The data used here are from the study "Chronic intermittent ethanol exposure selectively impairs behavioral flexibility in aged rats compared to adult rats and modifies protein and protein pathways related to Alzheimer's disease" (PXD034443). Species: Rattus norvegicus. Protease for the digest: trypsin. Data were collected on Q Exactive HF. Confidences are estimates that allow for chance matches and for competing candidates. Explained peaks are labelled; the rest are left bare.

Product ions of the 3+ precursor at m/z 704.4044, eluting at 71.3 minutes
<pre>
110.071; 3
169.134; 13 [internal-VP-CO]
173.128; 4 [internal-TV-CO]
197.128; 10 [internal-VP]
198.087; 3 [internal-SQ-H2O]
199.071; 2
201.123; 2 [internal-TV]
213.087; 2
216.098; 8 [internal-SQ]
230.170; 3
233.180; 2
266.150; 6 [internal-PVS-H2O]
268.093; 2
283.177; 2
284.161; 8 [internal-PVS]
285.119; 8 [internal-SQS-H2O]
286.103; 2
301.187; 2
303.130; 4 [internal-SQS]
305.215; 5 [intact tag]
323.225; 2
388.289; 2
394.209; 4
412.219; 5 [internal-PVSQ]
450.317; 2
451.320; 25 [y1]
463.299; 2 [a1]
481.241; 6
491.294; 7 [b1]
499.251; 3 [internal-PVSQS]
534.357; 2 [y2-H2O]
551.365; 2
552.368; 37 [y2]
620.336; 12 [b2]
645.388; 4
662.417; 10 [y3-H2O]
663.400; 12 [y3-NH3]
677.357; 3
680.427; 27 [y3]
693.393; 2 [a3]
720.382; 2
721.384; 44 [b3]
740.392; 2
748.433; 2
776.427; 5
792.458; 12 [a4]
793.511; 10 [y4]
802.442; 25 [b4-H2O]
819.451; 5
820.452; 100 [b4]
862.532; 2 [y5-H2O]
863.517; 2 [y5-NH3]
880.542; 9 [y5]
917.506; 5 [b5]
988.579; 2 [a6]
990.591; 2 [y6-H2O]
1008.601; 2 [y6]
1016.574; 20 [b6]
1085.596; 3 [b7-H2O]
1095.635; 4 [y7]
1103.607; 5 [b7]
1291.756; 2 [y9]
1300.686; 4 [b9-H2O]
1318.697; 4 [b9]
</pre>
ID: [+304.2071]-WETVPVSQSLQTK[+304.2071], 99%
Modifications: a TMTpro tag on the N-terminus and a TMTpro tag on K13
Chemical formula: C83[13C]14H157N19[15N]4O28
Calculated mass: 2110.1920 Da
Mass error: -0.3 ppm
Bonds covered: 12 of 12
Precursor neutral mass: 2110.191 Da
Order not shown by the fragments: none